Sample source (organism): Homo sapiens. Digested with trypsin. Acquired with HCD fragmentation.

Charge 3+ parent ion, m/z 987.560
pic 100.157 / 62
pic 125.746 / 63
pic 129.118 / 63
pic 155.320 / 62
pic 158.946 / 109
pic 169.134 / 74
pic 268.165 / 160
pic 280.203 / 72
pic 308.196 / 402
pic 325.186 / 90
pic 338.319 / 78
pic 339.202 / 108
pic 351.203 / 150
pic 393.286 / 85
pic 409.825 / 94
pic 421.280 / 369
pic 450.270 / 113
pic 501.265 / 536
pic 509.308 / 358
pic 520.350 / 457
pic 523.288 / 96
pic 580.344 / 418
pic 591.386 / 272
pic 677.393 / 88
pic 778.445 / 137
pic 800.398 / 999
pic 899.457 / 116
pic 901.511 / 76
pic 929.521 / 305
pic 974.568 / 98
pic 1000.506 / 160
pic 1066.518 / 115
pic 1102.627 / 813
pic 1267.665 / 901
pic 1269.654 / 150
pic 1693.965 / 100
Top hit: APAVAVAPTPVQPPIIVAPVATVPAMPQEK with an M+1 precursor
Confidence in the match: good
Modified residues: none
Chemical formula: C137H227N33O37S
Matched intensity: 82%
Taxon: Homo sapiens
Observed mass: 2959.658 Da (M+1 peak)
Residues whose order the peaks leave open: A1-V4, A5-V6, P10-V11, P13-A18, P19-A21, P24-M26, P27-K30
Peak assignments:
800.398 y7
1267.665 y12
1102.627 b12
501.265 y4
520.350 internal-PPIIV
580.344 b7
308.196 internal-PPI
421.280 internal-PPII
509.308 b6
929.521 y18++
591.386 internal-PPIIVA
1000.506 y9
268.165 internal-PAV
778.445 b9
899.457 y8
339.202 b4
974.568 b11
523.288 internal-PTPVQ
325.186 internal-PVQ
677.393 b8